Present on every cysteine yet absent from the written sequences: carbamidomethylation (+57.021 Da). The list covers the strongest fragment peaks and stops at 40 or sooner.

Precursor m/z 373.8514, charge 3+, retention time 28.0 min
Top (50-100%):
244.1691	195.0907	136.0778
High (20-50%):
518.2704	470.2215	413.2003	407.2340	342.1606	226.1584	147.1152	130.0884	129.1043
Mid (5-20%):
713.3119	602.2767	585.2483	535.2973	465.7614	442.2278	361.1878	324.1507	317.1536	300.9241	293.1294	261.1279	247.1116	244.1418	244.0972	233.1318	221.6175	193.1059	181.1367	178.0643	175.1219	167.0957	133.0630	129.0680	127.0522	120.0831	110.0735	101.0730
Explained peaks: 147.12 -> y1, 244.17 -> y2, 407.23 -> y3, 535.30 -> y4, 195.09 -> b2, 342.16 -> b3, 413.20 -> b4, 470.22 -> b5, 585.25 -> b6, 293.13 -> b6^2+, 713.31 -> b7, 129.10 -> y1-H2O, 130.09 -> y1-NH3, 226.16 -> y2-H2O, 518.27 -> y4-NH3, 317.15 -> y5-NH3^2+, 324.15 -> b3-H2O, 167.10 -> a2, 442.23 -> a5, 129.07 -> int. AG, 233.13 -> int. YP-CO, 244.10 -> int. N(+0.98)Q, 261.13 -> int. YP, 101.07 -> Imm-Q, 110.07 -> Imm-H, 120.08 -> Imm-F, 136.08 -> Imm-Y
Candidate: GHFAGN(+0.98)QYPK
Confidence: near certain
Competing matches: none
Mods: deamidation on N6 | Elemental formula: C51H70N14O15 | Share of listed intensity explained: 82% | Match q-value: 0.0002 | Protein: Pyruvate dehydrogenase E1 component subunit alpha (pdhA, A0A1D2LH44) | Protein positions: 127-136 | Precursor neutral mass: 1118.532 Da | Order not fixed by the main ion series: G1-H2

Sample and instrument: Enzyme: trypsin. Run on Q Exactive HF-X, fragmented with HCD.